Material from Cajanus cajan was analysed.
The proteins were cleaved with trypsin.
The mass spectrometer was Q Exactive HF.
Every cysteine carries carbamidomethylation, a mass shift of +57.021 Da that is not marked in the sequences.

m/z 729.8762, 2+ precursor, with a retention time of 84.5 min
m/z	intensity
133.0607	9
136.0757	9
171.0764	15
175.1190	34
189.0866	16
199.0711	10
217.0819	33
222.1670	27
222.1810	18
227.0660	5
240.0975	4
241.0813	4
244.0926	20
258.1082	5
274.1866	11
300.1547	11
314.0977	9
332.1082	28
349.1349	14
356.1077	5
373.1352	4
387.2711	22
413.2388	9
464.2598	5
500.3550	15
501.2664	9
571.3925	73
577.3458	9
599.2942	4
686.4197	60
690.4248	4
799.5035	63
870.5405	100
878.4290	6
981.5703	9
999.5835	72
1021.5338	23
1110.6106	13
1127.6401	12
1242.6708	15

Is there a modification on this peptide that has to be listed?
No modification to report.

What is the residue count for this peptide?
It contains 13 residues.

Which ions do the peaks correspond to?
y1 +R at 175.1190; y2 +V at 274.1866; y3 +L at 387.2711; y4 +L at 500.3550; y5 +A at 571.3925; y6 +D at 686.4197; y7 +L at 799.5035; y8 +A at 870.5405; y9 +E at 999.5835; y10 +Q at 1127.6401; y11 +D at 1242.6708; b2 +TD at 217.0819; b3 +D at 332.1082; y9-H2O at 981.5703; y10-NH3 at 1110.6106; b2-H2O at 199.0711; b3-H2O at 314.0977; a2 at 189.0866; internal QE-H2O at 240.0975; internal DQ at 244.0926; internal QE at 258.1082; internal ALD at 300.1547; internal DQE at 373.1352; internal LDAL at 413.2388

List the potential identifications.
TDDQEALDALLVR
Chance of being right: 0.99